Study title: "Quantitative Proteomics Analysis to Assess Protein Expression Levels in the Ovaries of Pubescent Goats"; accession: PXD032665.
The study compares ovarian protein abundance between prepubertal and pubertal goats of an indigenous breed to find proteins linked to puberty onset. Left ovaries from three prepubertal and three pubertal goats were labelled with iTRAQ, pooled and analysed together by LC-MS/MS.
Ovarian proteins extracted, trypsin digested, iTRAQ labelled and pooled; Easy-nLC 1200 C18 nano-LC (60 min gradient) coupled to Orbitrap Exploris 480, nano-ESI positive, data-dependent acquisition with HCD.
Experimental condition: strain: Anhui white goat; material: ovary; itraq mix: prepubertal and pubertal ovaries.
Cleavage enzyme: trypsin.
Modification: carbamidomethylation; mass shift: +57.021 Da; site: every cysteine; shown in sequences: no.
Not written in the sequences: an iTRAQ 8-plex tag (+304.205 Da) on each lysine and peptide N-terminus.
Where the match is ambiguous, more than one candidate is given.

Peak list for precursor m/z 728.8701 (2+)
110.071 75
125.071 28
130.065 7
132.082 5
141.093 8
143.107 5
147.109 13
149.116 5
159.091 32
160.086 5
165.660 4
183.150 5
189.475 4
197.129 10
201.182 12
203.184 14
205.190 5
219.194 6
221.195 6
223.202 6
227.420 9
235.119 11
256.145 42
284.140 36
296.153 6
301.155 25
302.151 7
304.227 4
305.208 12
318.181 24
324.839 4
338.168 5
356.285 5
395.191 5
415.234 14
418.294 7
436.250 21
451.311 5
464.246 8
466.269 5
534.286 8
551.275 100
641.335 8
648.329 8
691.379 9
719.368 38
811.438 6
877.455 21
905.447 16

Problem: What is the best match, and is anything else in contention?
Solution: MDPAWHPWL
Est. probability: 0.99

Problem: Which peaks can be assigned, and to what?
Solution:
110.07  immonium H
159.09  immonium W
235.12  int. HP
256.15  int. PW-28
284.14  int. PW
318.18  y2
415.23  y3
436.25  b1
551.28  b2
648.33  b3
719.37  b4
877.46  a5
905.45  b5

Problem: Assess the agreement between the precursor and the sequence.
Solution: The m/z calculates to 728.8711, so the error is -1.3 ppm.